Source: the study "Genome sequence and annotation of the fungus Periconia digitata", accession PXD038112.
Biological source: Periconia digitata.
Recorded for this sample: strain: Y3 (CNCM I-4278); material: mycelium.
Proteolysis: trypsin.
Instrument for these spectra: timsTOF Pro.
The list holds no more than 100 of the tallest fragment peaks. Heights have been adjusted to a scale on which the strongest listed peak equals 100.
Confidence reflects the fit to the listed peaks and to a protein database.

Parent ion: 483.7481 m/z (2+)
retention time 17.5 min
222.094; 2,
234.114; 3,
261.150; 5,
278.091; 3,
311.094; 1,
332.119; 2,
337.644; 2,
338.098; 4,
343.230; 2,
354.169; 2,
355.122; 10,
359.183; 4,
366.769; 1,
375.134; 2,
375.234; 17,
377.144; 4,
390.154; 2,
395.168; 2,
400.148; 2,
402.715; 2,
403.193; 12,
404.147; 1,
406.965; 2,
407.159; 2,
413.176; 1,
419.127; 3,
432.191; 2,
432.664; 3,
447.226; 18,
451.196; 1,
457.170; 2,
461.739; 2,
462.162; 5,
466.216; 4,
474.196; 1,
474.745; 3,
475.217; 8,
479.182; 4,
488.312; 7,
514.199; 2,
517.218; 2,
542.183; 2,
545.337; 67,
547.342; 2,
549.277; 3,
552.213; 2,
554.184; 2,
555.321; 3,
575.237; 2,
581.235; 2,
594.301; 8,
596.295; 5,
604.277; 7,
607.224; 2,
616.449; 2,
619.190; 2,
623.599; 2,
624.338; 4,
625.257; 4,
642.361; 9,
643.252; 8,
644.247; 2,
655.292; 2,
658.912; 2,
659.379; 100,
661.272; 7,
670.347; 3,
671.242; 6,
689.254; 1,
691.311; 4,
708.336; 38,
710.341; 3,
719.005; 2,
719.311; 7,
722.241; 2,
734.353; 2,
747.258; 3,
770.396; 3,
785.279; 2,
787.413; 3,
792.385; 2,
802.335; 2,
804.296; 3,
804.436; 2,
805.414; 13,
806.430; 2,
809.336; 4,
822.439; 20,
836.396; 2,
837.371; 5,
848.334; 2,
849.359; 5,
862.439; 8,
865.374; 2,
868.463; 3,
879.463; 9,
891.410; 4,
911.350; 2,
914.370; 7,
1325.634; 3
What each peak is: y3 (375.23), y7-H2O²⁺ (402.72), b4-H2O (404.15), b5-NH3 (462.16), parent-H2O²⁺ (474.75), b5 (479.18), y4 (488.31), y5 (545.34), b6-NH3 (575.24), y6-NH3 (642.36), y6 (659.38), b8 (792.39), y7-H2O (804.44), y7-NH3 (805.41), y7 (822.44), y8-NH3 (862.44), y8 (879.46)
Candidates:
1. SGYNGISLR [99%]
Mods: none | Elemental formula: C41H67N13O14 | Calculated mass: 965.4930 Da | Bond coverage: 7 of 8 | Protein: NodB homology domain-containing protein (PDIGIT_LOCUS5286, A0A9W4UAB2) | Protein's organism: Periconia digitata | Observed mass: 965.482 Da